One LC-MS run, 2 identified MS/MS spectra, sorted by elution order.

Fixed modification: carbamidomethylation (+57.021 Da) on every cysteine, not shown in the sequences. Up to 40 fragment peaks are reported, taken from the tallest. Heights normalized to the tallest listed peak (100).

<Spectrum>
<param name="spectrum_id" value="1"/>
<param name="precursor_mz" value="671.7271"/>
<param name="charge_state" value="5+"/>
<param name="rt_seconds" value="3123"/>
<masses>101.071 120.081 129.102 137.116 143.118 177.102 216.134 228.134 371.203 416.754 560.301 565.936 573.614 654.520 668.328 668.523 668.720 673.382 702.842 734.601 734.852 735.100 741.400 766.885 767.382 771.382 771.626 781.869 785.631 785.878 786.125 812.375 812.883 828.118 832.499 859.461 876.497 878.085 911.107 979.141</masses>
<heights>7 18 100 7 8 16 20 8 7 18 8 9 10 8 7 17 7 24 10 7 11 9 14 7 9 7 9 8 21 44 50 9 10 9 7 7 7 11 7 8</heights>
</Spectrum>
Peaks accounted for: [(101.071, "immonium Q"), (120.081, "immonium F"), (129.102, "y1-H2O"), (216.134, "b2"), (560.301, "y5"), (668.328, "parent-NH3^5"), (668.523, "parent-NH3^5 isotope"), (668.720, "parent-NH3^5 2nd isotope"), (702.842, "y13^2"), (766.885, "y14^2"), (767.382, "y14^2 isotope"), (812.375, "b14^2"), (812.883, "b14^2 isotope"), (859.461, "y8"), (878.085, "y23^3"), (911.107, "y24^3"), (979.141, "y26^3")]
Candidate sequences: {"SKGFGFVSFERHEDAQKAVDEMNGKELNGK": "probable"}
Chemical formula: C145H224N42O48S | Residues the ladder does not order: S1-K2, G3-F4, G5-F6, S8-D14, A15-Q16, A18-M22, N23-K25, E26-K30

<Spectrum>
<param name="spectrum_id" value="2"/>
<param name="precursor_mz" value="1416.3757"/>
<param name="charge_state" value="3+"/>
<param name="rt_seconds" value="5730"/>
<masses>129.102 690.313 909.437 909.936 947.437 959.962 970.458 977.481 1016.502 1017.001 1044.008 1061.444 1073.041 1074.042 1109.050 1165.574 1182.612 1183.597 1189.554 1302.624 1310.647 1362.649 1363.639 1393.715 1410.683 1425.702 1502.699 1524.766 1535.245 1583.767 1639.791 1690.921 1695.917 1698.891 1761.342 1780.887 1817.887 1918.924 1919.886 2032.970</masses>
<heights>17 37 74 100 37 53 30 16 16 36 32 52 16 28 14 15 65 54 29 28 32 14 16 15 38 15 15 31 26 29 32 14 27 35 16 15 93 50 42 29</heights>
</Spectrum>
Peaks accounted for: [(690.313, "y6"), (909.437, "y16^2"), (909.936, "y16^2 isotope"), (959.962, "y17^2"), (970.458, "b9"), (977.481, "b18-H2O^2"), (1016.502, "y18^2"), (1017.001, "y18^2 isotope"), (1061.444, "y9"), (1073.041, "y19^2"), (1165.574, "b11-NH3"), (1182.612, "b11"), (1189.554, "y10"), (1302.624, "y11"), (1310.647, "b12"), (1393.715, "b13-H2O"), (1410.683, "parent-NH3^3"), (1502.699, "y13"), (1524.766, "y27-NH3^2"), (1817.887, "y16"), (1918.924, "y17")]
Candidate sequences: {"KVQNGAEQDLVQTLSCLSMIITPAFAELKQQDENNASR": "probable"}
Chemical formula: C179H296N52O63S2 | Residues the ladder does not order: K1-D9, L10-V11, T13-M19, P23-F25, A26-E27, Q30-D32, E33-R38

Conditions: Taxon: Homo sapiens. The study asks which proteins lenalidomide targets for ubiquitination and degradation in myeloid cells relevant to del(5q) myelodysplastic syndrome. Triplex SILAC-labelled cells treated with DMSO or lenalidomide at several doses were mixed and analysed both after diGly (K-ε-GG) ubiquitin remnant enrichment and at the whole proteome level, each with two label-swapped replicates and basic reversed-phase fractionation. Recorded for this sample: extract: whole proteome; method: triplex SILAC (light/medium/heavy), basic reversed-phase fractionation, Q Exactive; silac mix: light lenalidomide 1 uM, medium lenalidomide 10 uM, heavy DMSO; fraction: 11. Digestion protease: trypsin. Fragmented using HCD.